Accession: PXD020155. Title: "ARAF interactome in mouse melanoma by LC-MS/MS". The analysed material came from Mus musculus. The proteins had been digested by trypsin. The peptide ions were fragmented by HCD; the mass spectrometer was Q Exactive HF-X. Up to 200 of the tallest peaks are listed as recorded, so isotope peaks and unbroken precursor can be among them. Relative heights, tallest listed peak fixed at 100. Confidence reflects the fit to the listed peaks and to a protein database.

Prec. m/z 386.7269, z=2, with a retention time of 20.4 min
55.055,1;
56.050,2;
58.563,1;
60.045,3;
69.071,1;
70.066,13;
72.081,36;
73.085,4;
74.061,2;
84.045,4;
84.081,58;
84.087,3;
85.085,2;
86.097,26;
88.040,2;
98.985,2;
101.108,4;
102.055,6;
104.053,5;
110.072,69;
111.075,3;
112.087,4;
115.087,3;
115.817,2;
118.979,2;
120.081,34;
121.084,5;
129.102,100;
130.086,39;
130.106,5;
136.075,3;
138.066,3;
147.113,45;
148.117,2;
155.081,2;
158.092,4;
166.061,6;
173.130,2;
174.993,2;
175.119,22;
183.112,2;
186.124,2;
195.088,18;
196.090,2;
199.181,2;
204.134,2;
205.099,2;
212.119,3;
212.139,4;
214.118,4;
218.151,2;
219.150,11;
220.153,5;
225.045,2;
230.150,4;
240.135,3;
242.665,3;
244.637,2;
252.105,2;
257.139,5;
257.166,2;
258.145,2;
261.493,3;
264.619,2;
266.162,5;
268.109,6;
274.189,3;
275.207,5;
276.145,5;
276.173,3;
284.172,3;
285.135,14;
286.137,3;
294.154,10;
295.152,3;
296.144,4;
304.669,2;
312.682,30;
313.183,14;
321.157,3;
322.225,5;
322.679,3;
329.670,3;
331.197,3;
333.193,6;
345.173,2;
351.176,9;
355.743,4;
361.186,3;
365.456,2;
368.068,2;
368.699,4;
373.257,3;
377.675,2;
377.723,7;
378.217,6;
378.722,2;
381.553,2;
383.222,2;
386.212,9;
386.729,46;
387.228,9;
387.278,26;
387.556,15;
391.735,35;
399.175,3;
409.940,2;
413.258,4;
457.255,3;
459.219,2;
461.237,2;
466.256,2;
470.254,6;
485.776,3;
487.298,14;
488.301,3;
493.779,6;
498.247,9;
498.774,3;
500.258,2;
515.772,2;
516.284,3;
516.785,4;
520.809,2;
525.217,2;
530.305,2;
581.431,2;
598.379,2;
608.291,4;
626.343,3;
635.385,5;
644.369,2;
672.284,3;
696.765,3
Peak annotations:
ion	m/z
Imm-V	72.08
Imm-V isotope	73.09
Imm-K-NH3	84.08
Imm-K-NH3 isotope	85.09
Imm-K	101.11
Imm-H	110.07
Imm-H isotope	111.08
Imm-F	120.08
Imm-F isotope	121.08
y1-H2O	129.10
y1-NH3	130.09
y1-H2O isotope	130.11
y1	147.11
y1 isotope	148.12
b2	195.09
b2 isotope	196.09
internal GVG	214.12
a3	266.16
y2	275.21
b3-H2O	276.15
b3	294.15
b6-H2O++	304.67
internal GFK	333.19
b4	351.18
internal GVGF	361.19
precursor-H2O++	377.72
precursor-NH3++	378.22
precursor-NH3++ isotope	378.72
precursor++	386.73
precursor++ isotope	387.23
a5	470.25
b5	498.25
b6	626.34
y6	635.39
Call: HGVGFKK
Confidence: strong, 95%
Chemical formula: C36H57N11O8; Intensity explained: 55%; Bonds covered: 6 of 6; From protein: Large ribosomal subunit protein eL31 (Rpl31, P62900); Species: Mus musculus; Observed mass: 771.439 Da; Cleavage: one end was not made by the enzyme; Residues whose order the peaks leave open: none